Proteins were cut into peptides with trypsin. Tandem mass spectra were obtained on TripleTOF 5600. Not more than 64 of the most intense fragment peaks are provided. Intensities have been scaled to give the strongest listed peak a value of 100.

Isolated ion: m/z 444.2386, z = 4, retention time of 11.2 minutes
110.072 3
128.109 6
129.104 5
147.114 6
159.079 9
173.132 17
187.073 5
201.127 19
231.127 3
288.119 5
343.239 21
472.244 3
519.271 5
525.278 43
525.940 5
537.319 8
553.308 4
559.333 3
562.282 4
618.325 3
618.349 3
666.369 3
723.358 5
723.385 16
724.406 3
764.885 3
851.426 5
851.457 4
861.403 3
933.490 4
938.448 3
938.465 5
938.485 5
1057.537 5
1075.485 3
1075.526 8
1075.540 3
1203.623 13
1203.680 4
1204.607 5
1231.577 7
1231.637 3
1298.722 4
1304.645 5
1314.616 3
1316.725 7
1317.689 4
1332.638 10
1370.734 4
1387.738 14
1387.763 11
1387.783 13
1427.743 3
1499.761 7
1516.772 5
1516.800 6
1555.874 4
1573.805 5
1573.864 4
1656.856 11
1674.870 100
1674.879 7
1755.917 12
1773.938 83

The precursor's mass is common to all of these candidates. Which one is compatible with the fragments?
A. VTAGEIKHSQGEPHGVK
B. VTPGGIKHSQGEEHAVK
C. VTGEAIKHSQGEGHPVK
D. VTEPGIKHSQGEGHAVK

Answer: C
In terms of matched b and y ions, the counts are 14 for A, 6 for B, 17 for C and 6 for D.

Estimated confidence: 0.99
Fragment assignments: [(1674.870, "y16"), (1773.938, "prec"), (525.278, "y15^3+"), (343.239, "y3"), (201.127, "b2"), (173.132, "a2"), (723.385, "y7"), (1387.738, "y13"), (1203.623, "y11"), (1656.856, "y16-18"), (159.079, "int TG"), (1075.526, "y10"), (537.319, "y5"), (1316.725, "y12"), (1499.761, "y14-17"), (147.114, "y1"), (1516.800, "y14"), (1057.537, "y10-18"), (938.465, "y9"), (129.104, "y1-18"), (1573.805, "y15"), (1204.607, "y11 13C"), (851.426, "y8"), (187.073, "int GE"), (288.119, "int TGE"), (1370.734, "y13-17"), (553.308, "b6-18"), (1298.722, "y12-18"), (666.369, "y6"), (764.885, "b15^2+"), (110.072, "imm(H)")]